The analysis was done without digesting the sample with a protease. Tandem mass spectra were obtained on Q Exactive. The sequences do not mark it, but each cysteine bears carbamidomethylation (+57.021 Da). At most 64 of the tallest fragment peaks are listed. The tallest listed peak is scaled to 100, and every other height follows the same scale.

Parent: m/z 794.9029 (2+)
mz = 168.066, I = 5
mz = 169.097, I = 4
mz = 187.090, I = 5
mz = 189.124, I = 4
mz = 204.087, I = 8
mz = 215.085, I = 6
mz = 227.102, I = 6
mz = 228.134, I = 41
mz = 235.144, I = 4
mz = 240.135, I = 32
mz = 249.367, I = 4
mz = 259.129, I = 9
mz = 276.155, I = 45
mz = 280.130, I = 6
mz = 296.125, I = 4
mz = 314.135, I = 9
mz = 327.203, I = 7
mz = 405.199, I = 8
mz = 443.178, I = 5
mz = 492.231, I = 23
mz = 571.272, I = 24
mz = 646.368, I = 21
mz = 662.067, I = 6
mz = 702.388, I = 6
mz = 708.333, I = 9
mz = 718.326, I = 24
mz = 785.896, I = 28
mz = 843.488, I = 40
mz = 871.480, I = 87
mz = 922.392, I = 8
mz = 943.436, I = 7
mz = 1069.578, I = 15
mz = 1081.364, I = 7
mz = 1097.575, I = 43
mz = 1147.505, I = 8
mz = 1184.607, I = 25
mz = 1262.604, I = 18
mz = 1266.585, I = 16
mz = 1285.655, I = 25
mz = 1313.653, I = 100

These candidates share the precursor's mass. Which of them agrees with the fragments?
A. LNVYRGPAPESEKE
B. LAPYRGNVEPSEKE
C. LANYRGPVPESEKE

Best fit: A
Number of matched b and y ions: 13 for A, 8 for B and 8 for C.

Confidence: 99%
Peak identities: 1313.65 -> b12; 871.48 -> b8; 276.16 -> y2; 1097.58 -> b10; 228.13 -> b2; 843.49 -> a8; 785.90 -> precursor-H2O 2+; 1184.61 -> b11; 1285.66 -> a12; 571.27 -> internal PESEK; 718.33 -> y6; 492.23 -> y4; 646.37 -> b5; 1262.60 -> y11; 1069.58 -> a10; 314.14 -> internal PES; 259.13 -> y2-NH3; 405.20 -> y3; 943.44 -> y9; 327.20 -> b3; 227.10 -> internal PE; 443.18 -> internal PESE; 296.13 -> internal PES-H2O; 169.10 -> internal PA